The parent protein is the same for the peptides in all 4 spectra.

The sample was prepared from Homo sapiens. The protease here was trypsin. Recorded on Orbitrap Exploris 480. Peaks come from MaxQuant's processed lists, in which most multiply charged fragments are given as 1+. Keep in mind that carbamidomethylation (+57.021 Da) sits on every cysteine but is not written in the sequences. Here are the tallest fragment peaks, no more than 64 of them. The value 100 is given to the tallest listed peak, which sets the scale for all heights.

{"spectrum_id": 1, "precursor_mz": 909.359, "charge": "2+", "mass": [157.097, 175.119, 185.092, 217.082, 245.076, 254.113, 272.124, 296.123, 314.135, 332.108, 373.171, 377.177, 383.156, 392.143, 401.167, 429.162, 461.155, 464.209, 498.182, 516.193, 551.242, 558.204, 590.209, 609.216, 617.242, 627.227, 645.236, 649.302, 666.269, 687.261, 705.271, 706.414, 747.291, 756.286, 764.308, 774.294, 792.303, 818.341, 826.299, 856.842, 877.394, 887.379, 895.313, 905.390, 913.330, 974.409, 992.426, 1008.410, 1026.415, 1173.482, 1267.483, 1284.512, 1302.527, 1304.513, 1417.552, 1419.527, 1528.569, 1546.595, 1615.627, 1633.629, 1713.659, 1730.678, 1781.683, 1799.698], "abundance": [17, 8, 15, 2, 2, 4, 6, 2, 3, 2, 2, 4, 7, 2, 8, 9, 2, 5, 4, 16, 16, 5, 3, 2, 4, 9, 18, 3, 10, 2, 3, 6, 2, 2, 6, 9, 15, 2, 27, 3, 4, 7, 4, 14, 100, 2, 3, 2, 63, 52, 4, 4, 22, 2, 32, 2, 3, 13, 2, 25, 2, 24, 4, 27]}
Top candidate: SPSEDEFLSCDSSSDR (confidence 0.99)
Interpreted peaks: 157.097 [a2], 175.119 [y1], 185.092 [b2], 217.082 [int. SE], 245.076 [int. ED], 254.113 [b3-18], 272.124 [b3], 296.123 [int. PSE-18], 314.135 [int. PSE], 332.108 [int. SED], 373.171 [a4], 377.177 [y3], 383.156 [b4-18], 392.143 [int. DEF], 401.167 [b4], 429.162 [int. PSED], 461.155 [int. SEDE], 464.209 [y4], 498.182 [b5-18], 516.193 [b5], 551.242 [y5], 558.204 [int. PSEDE], 617.242 [a6], 627.227 [b6-18], 645.236 [b6], 666.269 [y6], 705.271 [int. PSEDEF], 764.308 [a7], 774.294 [b7-18], 792.303 [b7], 826.299 [y7], 856.842 [y15-18^2+], 877.394 [a8], 887.379 [b8-18], 895.313 [y8-18], 905.390 [b8], 913.330 [y8], 974.409 [b9-18], 992.426 [b9], 1008.410 [y9-18], 1026.415 [y9], 1173.482 [y10], 1267.483 [b11], 1284.512 [y11-18], 1302.527 [y11], 1417.552 [y12], 1528.569 [b14], 1546.595 [y13], 1615.627 [y14-18], 1633.629 [y14], 1713.659 [y15-17], 1730.678 [y15]

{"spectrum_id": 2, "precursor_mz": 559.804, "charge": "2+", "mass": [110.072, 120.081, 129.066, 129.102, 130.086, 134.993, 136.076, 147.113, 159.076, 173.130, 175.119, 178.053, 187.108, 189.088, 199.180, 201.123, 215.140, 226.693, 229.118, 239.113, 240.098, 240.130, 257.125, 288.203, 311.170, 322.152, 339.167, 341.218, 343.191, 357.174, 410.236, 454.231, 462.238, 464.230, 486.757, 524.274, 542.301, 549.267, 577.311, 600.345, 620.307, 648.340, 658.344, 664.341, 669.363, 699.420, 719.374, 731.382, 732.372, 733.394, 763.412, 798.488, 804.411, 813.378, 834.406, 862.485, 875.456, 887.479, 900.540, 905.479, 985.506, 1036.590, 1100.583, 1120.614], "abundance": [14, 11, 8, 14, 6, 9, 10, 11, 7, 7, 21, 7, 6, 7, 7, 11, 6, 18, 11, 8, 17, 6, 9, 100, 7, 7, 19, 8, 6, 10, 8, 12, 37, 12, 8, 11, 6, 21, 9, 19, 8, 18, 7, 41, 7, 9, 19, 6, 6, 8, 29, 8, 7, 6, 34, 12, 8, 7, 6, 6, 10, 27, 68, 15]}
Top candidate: QQVVSLAAM[Oxidation]R (confidence 0.99)
Interpreted peaks: 175.119 [y1], 239.113 [b2-18], 240.098 [b2-17], 257.125 [b2], 322.152 [y2], 339.167 [b3-17], 464.230 [y4], 524.274 [b5-18], 542.301 [b5], 577.311 [y5], 600.345 [y6-64], 664.341 [y6], 763.412 [y7], 862.485 [y8]

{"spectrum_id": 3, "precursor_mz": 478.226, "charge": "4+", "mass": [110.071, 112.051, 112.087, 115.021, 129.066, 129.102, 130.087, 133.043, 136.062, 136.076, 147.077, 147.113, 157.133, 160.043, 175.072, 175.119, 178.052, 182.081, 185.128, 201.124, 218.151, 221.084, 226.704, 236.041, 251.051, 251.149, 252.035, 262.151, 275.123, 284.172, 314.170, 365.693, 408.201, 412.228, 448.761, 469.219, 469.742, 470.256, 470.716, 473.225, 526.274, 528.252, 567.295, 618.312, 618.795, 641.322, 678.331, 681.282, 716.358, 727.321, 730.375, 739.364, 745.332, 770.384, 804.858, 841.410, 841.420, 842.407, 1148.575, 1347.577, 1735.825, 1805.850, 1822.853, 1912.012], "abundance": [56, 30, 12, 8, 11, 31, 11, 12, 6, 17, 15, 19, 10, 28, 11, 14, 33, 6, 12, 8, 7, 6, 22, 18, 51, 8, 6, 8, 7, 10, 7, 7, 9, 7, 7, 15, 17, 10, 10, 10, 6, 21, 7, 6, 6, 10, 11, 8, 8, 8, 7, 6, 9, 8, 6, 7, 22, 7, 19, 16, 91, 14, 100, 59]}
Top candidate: SSSRPCSPVHHHEGHAK (confidence 0.99)
Interpreted peaks: 110.071 [imm(H)], 112.087 [imm(R-17)], 129.102 [y1-18], 130.087 [y1-17], 133.043 [imm(C(cam))], 147.077 [a2], 147.113 [y1], 175.072 [b2], 201.124 [y2-17], 218.151 [y2], 408.201 [y7^2+], 412.228 [y4], 470.716 [b9-18^2+], 618.312 [y11^2+], 678.331 [y6], 1148.575 [y10], 1735.825 [y15], 1822.853 [y16]

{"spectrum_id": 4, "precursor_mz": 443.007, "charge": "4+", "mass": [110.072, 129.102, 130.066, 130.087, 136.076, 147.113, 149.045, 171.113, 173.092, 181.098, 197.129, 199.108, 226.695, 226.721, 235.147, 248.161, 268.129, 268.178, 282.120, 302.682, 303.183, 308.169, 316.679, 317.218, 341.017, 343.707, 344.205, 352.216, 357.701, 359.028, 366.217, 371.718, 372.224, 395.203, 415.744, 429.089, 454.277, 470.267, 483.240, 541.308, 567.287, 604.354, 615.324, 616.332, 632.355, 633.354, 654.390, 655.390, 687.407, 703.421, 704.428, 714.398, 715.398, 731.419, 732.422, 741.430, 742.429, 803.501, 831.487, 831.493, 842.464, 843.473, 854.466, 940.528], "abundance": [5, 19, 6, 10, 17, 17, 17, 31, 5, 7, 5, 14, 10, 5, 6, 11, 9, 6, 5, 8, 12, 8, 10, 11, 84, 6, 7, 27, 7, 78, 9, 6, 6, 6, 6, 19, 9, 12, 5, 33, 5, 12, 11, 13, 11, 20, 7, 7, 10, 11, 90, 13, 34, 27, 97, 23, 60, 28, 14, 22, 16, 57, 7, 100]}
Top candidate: KRPSYVVPTSLSHGIK (confidence 0.99)
Interpreted peaks: 110.072 [imm(H)], 129.102 [y1-18], 130.087 [y1-17], 136.076 [imm(Y)], 147.113 [y1], 235.147 [b4^2+], 268.178 [b2-17], 282.120 [int. SHG], 308.169 [b5-17^2+], 316.679 [b5^2+], 317.218 [y3], 357.701 [b6-17^2+], 366.217 [b6^2+], 395.203 [int. LSHG], 415.744 [b7^2+], 454.277 [y4], 470.267 [y9^2+], 541.308 [y5], 604.354 [a5], 615.324 [b5-17], 632.355 [b5], 654.390 [y6], 703.421 [a6], 714.398 [b6-17], 731.419 [b6], 741.430 [y7], 842.464 [y8]

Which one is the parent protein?
Ubiquitin carboxyl-terminal hydrolase 20 (USP20, Q9Y2K6).

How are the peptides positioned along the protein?
KRPSYVVPTSLSHGIK (203-218), SPSEDEFLSCDSSSDR (277-292), SSSRPCSPVHHHEGHAK (388-404), QQVVSLAAMR (694-703).

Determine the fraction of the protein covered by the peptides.
They cover 59 of 914 residues (6%).